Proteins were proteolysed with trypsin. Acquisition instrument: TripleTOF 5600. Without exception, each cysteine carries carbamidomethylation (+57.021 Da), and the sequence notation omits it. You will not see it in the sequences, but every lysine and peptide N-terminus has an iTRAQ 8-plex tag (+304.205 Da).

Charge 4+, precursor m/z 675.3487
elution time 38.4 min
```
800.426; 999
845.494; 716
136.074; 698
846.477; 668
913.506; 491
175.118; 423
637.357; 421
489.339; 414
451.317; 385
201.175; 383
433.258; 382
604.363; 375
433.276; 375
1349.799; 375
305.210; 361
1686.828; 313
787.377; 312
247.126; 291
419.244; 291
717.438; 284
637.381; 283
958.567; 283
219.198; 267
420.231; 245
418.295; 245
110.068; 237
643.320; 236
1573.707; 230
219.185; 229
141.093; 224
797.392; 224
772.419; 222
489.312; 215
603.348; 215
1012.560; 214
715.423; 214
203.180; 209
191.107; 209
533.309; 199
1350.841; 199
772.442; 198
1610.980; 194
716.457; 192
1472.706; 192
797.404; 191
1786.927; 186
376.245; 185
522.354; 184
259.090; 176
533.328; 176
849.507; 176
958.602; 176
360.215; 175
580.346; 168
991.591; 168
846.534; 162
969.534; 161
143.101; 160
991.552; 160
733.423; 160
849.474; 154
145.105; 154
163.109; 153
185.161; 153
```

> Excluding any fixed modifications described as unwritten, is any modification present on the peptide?
The answer is no.

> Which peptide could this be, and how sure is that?
1. QFGYIVLTTSAGIMDHEEARR, 0.99

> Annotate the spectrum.
175.118: y1, 797.404: y6, 1472.706: y13, 787.377: y14++, 1686.828: y15, 433.276: b1, 580.346: b2, 637.357: b3, 800.426: b4, 913.506: b5, 1012.560: b6, 643.320: y5-NH3, 489.312: YIVL internal, 136.074: imm Y